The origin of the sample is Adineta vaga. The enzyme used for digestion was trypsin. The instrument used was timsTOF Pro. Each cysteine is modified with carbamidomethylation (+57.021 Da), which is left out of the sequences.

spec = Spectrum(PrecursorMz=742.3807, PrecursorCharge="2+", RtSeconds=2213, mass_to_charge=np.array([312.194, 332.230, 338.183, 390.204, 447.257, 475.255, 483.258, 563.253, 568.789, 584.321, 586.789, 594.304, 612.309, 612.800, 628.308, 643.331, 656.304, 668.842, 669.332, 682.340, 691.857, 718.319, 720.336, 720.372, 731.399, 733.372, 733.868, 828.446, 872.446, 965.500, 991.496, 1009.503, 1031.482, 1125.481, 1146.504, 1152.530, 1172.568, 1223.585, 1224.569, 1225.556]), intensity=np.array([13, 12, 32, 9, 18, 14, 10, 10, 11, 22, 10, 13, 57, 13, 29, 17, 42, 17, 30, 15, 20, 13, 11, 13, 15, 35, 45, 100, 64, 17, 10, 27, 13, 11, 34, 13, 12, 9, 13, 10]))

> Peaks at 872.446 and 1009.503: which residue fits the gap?
With a residue mass of 137.059, histidine (H) matches the gap of 137.057.

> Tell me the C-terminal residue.
Lysine, symbol K.

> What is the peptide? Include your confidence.
TPIYHPNVDDKGK (99%)

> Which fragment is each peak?
332.230  y3
447.257  y4
872.446  y8
1009.503  y9
1172.568  y10
586.789  y10(2+)
643.331  y11(2+)
691.857  y12(2+)
312.194  b3
475.255  b4
612.309  b5
1152.530  b10
669.332  b12(2+)
991.496  y9-H2O
594.304  b5-H2O
584.321  a5
733.372  precursor-H2O(2+)
733.868  precursor-NH3(2+)

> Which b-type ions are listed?
b3, b4, b5, b10 and b12.

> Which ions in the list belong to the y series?
y3, y4, y8, y9, y10, y11 and y12.